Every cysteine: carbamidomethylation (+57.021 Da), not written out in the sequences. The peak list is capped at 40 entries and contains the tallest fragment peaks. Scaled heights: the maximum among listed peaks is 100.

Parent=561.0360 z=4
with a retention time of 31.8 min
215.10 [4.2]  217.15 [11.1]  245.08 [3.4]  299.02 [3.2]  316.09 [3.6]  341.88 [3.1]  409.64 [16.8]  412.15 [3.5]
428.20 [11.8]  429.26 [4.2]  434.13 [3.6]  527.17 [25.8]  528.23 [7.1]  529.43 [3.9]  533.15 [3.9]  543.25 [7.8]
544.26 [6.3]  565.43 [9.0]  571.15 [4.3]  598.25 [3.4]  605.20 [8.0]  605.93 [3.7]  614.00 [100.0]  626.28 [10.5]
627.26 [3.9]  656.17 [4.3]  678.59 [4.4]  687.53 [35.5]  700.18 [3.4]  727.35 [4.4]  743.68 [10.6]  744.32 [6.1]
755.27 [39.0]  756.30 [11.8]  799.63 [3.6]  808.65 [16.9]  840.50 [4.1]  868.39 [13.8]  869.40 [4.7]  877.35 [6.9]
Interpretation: VRGDVVEIFPASRDEHCVR (99%)
PTMs: only the fixed ones
Molecular formula: C95H153N31O30S
Monoisotopic mass: 2240.1120 Da
Mass error: +1.3 ppm
Matched intensity: 78%
Bonds covered: 10 of 18
Taxon: Bacillus subtilis
Explained peaks:
y_10 2+ 614.00
b_7 755.27
y_11 2+ 687.53
b_5 527.17
y_13 2+ 808.65
y_10 3+ 409.64
b_8 868.39
b_7 isotope 756.30
b_4 428.20
y_12 2+ 743.68
b_6 626.28
y_9 2+ 565.43
b_5 isotope 528.23
b_8 isotope 869.40
a_7 727.35
y_4 571.15
b_4 isotope 429.26
b_6 isotope 627.26
y_3 434.13
y_5 700.18
a_6 598.25

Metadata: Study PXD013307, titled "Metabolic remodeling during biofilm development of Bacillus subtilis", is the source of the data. The sample is from Bacillus subtilis subsp. subtilis NCIB 3610 = ATCC 6051 = DSM 10. The sample: strain: NCIB 3610; material: pellicle biofilm cells; time: 32 h. Proteolysis was carried out with trypsin. The fragments were produced by HCD. MS2 resolution: low (0.5 m/z tolerance).